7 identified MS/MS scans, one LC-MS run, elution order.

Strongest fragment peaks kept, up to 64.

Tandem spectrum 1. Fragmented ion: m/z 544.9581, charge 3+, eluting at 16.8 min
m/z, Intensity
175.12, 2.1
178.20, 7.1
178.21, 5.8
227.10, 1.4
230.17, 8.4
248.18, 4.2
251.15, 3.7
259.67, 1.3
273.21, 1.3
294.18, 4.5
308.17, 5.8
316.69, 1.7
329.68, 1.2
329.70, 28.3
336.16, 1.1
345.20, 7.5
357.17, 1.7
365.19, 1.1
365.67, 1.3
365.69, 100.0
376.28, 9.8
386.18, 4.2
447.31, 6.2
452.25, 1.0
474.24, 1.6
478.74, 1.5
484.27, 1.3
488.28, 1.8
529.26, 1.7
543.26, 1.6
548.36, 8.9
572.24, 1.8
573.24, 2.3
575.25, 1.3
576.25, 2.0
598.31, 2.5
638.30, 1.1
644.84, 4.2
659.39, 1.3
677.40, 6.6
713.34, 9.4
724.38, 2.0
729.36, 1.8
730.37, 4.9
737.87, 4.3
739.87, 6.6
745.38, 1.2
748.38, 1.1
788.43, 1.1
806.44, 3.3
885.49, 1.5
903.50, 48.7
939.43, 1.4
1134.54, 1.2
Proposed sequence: [TMT6plex]-N[Deamidated]RNDPEETAK[TMT6plex]
Confidence: 99%
Intensity explained: 73%
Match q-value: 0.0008
Organism: Mus musculus
Matched peaks:
y1+ +K[TMT6plex] 376.28
y2+ +A 447.31
y3+ +T 548.36
y4+ +E 677.40
y5+ +E 806.44
y6+ +P 903.50
y6++ 452.25
y9++ +RND 644.84
b1+ +[TMT6plex]-N[Deamidated] 345.20
b2++ +R 251.15
b3++ +N 308.17
b4+ +D 730.37
b4++ 365.69
b6++ +PE 478.74
b7++ +E 543.26
y4-H2O+ 659.39
y5-H2O+ 788.43
y6-H2O+ 885.49
b2-NH3+ 484.27
b3-NH3+ 598.31
b4-NH3+ 713.34
b4-NH3++ 357.17
b6-NH3+ 939.43
int PE 227.10
int RND 386.18
whole tag 230.17

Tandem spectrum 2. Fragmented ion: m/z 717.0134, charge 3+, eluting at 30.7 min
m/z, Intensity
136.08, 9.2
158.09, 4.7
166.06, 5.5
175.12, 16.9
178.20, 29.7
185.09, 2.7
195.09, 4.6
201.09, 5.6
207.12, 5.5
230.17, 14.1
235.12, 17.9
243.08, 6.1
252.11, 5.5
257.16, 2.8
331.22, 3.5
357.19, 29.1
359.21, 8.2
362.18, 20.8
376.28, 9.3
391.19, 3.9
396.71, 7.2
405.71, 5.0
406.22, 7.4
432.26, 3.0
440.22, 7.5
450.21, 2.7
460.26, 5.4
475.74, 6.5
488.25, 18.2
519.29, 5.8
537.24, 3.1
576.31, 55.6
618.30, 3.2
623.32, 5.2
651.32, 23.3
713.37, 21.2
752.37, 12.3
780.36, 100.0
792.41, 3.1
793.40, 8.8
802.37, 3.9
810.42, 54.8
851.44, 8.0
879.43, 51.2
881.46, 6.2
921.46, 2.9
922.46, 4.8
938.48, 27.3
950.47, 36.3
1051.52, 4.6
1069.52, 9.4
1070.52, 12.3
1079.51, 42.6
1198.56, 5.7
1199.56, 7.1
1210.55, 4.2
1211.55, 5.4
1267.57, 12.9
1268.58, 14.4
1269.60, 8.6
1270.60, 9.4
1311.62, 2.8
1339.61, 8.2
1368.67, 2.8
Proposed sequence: [TMT6plex]-EEYEVAEMGAPHGSASVR at M+1
Confidence: 99%
Intensity explained: 86%
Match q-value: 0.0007
Organism: Mus musculus
Matched peaks:
y1+ +R 175.12
y4+ +ASV 432.26
y5+ +S 519.29
y6+ +G 576.31
y7+ +H 713.37
y7++ 357.19
y8+ +P 810.42
y8++ 405.71
y9+ +A 881.46
y10+ +G 938.48
y11+ +M 1069.52
y12+ +E 1198.56
y13+ +A 1269.60
y14+ +V 1368.67
b1+ +[TMT6plex]-E 359.21
b2+ +E 488.25
b3+ +Y 651.32
b4+ +E 780.36
b5+ +V 879.43
b6+ +A 950.47
b7+ +E 1079.51
b8+ +M 1210.55
b9+ +G 1267.57
y1-NH3+ 158.09
y2-NH3+ 257.16
y8-H2O+ 792.41
y8-NH3+ 793.40
y8-H2O++ 396.71
y10-NH3+ 921.46
y11-H2O+ 1051.52
a1+ 331.22
a2+ 460.26
a3+ 623.32
a4+ 752.37
a5+ 851.44
int HG 195.09
int AE 201.09
int PH-CO 207.12
int PH 235.12
int PHGSA 450.21
int PHGSAS 537.24
imm(Y) 136.08
whole tag 230.17
y8++ iso1 406.22
y10-NH3+ iso1 922.46
y11+ iso1 1070.52
y12+ iso1 1199.56
b8+ iso1 1211.55
b9+ iso1 1268.58
y13+ iso1 1270.60

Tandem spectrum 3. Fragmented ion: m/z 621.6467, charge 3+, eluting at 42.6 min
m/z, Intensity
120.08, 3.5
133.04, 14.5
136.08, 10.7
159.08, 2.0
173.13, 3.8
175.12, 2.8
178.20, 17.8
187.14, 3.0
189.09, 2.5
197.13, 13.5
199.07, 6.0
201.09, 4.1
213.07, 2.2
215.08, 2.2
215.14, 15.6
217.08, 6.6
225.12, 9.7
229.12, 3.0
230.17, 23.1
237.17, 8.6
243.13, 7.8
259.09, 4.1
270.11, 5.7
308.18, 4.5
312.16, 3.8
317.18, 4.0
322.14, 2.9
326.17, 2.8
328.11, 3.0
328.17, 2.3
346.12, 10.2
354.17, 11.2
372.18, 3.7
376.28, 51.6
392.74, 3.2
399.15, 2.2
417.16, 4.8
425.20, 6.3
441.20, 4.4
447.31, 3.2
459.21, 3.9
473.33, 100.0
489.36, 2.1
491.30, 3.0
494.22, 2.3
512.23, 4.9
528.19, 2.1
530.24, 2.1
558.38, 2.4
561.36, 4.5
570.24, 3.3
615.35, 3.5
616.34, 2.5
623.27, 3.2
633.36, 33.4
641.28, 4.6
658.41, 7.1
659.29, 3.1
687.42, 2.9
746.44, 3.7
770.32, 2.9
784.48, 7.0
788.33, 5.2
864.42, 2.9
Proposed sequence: ELEASEELDTIC[Carbamidomethyl]PK[TMT6plex]
Confidence: 99%
Intensity explained: 73%
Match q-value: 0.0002
Organism: Mus musculus
Matched peaks:
y1+ +K[TMT6plex] 376.28
y2+ +P 473.33
y2++ 237.17
y3+ +C[Carbamidomethyl] 633.36
y3++ 317.18
y4+ +I 746.44
b2+ +EL 243.13
b3+ +E 372.18
b5+ +AS 530.24
b6+ +E 659.29
b7+ +E 788.33
y3-H2O+ 615.35
y3-NH3+ 616.34
b2-H2O+ 225.12
b3-H2O+ 354.17
b4-H2O+ 425.20
b5-H2O+ 512.23
b6-H2O+ 641.28
b7-H2O+ 770.32
a2+ 215.14
int AS 159.08
int SE-CO 189.09
int SE-H2O 199.07
int EA 201.09
int SE 217.08
int LD 229.12
int EE 259.09
int SEE-H2O 328.11
int SEE 346.12
int EASE 417.16
int SEEL 459.21
imm(C(cam)) 133.04
whole tag 230.17

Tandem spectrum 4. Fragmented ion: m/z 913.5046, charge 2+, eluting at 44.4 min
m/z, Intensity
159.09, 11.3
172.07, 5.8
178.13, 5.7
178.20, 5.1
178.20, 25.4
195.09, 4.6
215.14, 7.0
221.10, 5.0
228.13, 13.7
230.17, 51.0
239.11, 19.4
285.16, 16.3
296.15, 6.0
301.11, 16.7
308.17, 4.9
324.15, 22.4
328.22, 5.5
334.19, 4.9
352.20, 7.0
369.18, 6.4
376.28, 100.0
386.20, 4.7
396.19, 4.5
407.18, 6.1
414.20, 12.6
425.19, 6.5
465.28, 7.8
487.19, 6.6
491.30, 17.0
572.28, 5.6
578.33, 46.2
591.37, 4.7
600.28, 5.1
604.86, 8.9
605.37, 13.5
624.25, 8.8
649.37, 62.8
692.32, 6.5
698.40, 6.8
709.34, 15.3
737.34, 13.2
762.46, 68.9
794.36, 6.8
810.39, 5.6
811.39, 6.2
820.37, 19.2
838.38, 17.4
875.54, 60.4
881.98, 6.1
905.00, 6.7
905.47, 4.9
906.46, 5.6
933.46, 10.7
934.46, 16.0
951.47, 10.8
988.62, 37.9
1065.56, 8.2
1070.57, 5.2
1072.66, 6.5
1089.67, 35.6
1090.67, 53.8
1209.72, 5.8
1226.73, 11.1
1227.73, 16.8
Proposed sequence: INGEWHTIILASDK[TMT6plex]
Confidence: 99%
Intensity explained: 78%
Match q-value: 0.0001
Matched peaks:
y1+ +K[TMT6plex] 376.28
y2+ +D 491.30
y3+ +S 578.33
y4+ +A 649.37
y5+ +L 762.46
y6+ +I 875.54
y7+ +I 988.62
y8+ +T 1089.67
y9+ +H 1226.73
b2+ +IN 228.13
b3+ +G 285.16
b4+ +E 414.20
b5+ +W 600.28
b6+ +H 737.34
b7+ +T 838.38
b8+ +I 951.47
y9-H2O++ 604.86
b4-H2O+ 396.19
b7-H2O+ 820.37
b8-H2O+ 933.46
a4+ 386.20
a5+ 572.28
a6+ 709.34
a7+ 810.39
int NG 172.07
int TI 215.14
int HT-H2O 221.10
int HT 239.11
int WH-CO 296.15
int NGE 301.11
int WH 324.15
int TII 328.22
int HTI-H2O 334.19
int HTI 352.20
int WHT-H2O 407.18
int WHT 425.19
int HTII 465.28
int NGEW 487.19
imm(W) 159.09
whole tag 230.17
y9+ iso1 1227.73

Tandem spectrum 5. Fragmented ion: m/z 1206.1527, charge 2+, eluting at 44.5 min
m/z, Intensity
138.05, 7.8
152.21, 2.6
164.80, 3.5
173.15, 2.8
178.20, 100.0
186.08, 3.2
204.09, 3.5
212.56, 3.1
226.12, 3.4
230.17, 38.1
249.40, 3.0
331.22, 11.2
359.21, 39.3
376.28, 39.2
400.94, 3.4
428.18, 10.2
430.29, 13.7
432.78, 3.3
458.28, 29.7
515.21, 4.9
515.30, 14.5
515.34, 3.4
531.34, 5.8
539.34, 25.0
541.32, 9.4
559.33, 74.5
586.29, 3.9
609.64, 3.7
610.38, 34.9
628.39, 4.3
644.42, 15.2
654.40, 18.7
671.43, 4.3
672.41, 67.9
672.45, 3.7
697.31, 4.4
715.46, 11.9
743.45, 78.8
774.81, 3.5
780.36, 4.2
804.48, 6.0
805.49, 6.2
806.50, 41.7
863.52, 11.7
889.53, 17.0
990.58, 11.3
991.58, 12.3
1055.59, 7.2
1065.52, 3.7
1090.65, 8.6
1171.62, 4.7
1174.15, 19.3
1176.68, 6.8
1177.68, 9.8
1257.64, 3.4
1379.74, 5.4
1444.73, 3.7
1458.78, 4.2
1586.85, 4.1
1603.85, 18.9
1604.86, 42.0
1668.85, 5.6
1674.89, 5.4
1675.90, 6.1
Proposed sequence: [TMT6plex]-EVTLAPGASDSVTM[Oxidation]PVAYK[TMT6plex] at M+1
Confidence: 99%
Intensity explained: 73%
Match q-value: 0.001
Organism: Mus musculus
Matched peaks:
y1+ +K[TMT6plex] 376.28
y2+ +Y 539.34
y3+ +A 610.38
y5+ +PV 806.50
b1+ +[TMT6plex]-E 359.21
b2+ +V 458.28
b3+ +T 559.33
b4+ +L 672.41
b5+ +A 743.45
b9+ 1055.59
b11+ +DS 1257.64
y6-CH4SO+ 889.53
y7-CH4SO+ 990.58
y9-CH4SO+ 1176.68
y14-CH4SO+ 1603.85
y15-CH4SO+ 1674.89
b3-H2O+ 541.32
b4-H2O+ 654.40
a1+ 331.22
a2+ 430.29
a3+ 531.34
a4+ 644.42
a5+ 715.46
int APG 226.12
int PGASD 428.18
int PGASDS 515.21
whole tag 230.17
y7-CH4SO+ iso1 991.58
y9-CH4SO+ iso1 1177.68
y14-CH4SO+ iso1 1604.86
y15-CH4SO+ iso1 1675.90

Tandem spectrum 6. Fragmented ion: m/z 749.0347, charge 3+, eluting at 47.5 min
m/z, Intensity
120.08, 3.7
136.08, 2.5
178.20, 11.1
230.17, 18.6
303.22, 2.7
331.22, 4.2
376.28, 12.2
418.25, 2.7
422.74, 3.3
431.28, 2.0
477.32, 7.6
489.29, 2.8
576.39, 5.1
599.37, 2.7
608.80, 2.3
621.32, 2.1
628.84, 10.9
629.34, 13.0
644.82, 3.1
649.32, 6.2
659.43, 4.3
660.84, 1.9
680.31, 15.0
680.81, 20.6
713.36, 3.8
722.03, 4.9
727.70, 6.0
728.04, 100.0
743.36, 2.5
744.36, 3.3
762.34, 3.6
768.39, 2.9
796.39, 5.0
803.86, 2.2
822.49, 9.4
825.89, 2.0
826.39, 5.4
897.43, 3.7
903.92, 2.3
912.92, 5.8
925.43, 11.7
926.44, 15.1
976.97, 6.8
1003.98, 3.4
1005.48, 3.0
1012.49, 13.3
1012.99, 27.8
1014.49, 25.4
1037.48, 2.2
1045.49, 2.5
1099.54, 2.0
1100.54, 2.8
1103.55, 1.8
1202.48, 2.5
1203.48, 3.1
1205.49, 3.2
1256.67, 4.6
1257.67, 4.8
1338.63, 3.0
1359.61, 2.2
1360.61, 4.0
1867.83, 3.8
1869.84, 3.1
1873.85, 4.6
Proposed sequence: [TMT6plex]-TSAC[Carbamidomethyl]FEPSLDYM[Oxidation]VTK[TMT6plex] with a sodium ion in place of a proton (+21.982 Da) (unlocalised)
Confidence: 90%
Organism: Mus musculus
Matched peaks:
y1+ +K[TMT6plex] 376.28
y2+ +T 477.32
y3+ +V 576.39
y9++ 660.84
b1+ +[TMT6plex]-T 331.22
b2+ +S 418.25
b3+ +A 489.29
b4+ +C[Carbamidomethyl] 649.32
b5+ +F 796.39
b6+ +E 925.43
b10+ 1359.61
y4-CH4SO+ 659.43
y5-CH4SO+ 822.49
y6-H2O+ 1005.48
y9-CH4SO+ 1256.67
y9-CH4SO++ 628.84
a1+ 303.22
a4+ 621.32
a5+ 768.39
a6+ 897.43
p-CH4SO+++ 727.70
p-NH3+++ 743.36
imm(F) 120.08
imm(Y) 136.08
whole tag 230.17
y9-CH4SO++ iso1 629.34
y9-CH4SO+ iso1 1257.67

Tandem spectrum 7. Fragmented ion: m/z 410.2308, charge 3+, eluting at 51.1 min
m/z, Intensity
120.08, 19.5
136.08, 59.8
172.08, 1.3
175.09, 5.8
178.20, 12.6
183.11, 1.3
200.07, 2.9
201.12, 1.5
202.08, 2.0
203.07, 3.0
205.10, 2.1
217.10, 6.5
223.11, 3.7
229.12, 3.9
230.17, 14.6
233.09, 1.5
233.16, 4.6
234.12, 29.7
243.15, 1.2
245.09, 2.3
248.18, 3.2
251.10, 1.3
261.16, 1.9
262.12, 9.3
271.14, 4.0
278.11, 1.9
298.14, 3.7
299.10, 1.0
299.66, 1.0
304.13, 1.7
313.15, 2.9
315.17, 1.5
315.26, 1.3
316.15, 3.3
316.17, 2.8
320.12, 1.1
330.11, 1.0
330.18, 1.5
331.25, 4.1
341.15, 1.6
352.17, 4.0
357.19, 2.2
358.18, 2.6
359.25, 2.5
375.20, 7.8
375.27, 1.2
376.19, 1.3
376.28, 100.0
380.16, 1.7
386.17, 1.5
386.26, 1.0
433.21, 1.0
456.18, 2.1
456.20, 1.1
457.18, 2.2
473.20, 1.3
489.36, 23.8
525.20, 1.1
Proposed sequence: NFLDSYIK[TMT6plex]
Confidence: 90%
Intensity explained: 79%
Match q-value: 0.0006
Organism: Mus musculus
Matched peaks:
y1+ +K[TMT6plex] 376.28
y2+ +I 489.36
b2+ +NF 262.12
b3+ +L 375.20
y1-NH3+ 359.25
b2-NH3+ 245.09
b3-H2O+ 357.19
b3-NH3+ 358.18
b4-NH3+ 473.20
a2+ 234.12
int LD-CO 201.12
int DS 203.07
int SY-CO 223.11
int LD 229.12
int SY-H2O 233.09
int FL-CO 233.16
int SY 251.10
int FL 261.16
int LDS-H2O 298.14
int LDS 316.15
int FLD 376.19
imm(F) 120.08
imm(Y) 136.08
whole tag 230.17

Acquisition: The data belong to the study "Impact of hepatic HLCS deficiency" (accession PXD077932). Biological source: Mus musculus. Conditions of this sample: run type: fraction series; material: liver; genotype: Hlcs floxed; time: 24 h fasted; tmt mix: eGFP-injected control and iCre-injected Hlcs liver knockout; fraction: 2. The peptides come from proteins digested with trypsin. Instrument and fragmentation method: Orbitrap Fusion Lumos, HCD.